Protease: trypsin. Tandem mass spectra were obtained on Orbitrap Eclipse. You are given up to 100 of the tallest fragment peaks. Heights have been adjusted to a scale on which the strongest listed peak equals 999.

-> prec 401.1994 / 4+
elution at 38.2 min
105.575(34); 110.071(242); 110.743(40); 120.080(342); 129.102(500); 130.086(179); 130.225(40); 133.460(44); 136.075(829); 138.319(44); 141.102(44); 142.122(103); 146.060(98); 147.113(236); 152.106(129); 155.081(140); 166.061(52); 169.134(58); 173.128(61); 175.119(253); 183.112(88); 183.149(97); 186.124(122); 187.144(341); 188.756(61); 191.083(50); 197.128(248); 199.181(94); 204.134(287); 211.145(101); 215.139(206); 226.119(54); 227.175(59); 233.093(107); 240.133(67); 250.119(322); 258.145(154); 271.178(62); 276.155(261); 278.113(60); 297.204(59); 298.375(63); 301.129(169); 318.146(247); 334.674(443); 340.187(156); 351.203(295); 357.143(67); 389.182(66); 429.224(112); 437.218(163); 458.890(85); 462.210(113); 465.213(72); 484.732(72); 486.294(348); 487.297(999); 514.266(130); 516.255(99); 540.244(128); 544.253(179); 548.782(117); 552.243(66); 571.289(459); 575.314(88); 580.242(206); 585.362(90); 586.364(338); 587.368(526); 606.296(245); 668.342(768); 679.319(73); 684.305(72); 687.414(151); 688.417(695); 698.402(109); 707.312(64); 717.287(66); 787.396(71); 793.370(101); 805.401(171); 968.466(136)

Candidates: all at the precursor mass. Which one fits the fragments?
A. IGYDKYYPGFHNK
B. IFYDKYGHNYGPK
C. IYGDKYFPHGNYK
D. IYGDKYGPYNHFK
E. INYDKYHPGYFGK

INYDKYHPGYFGK, choice E.

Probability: 0.99
Fragment ions: 110.071 [immonium H], 120.080 [immonium F], 129.102 [y1-H2O], 130.086 [y1-NH3], 136.075 [immonium Y], 147.113 [y1], 186.124 [y2-H2O], 204.134 [y2], 318.146 [int PGY], 334.674 [y6 2+], 351.203 [y3], 429.224 [int KYH], 458.890 [y11 3+], 465.213 [int PGYF], 484.732 [y8 2+], 514.266 [y4], 516.255 [b8 2+], 544.253 [int DKYH], 548.782 [y9 2+], 571.289 [y5], 606.296 [y10 2+], 668.342 [y6], 679.319 [y11-NH3 2+], 805.401 [y7], 968.466 [y8]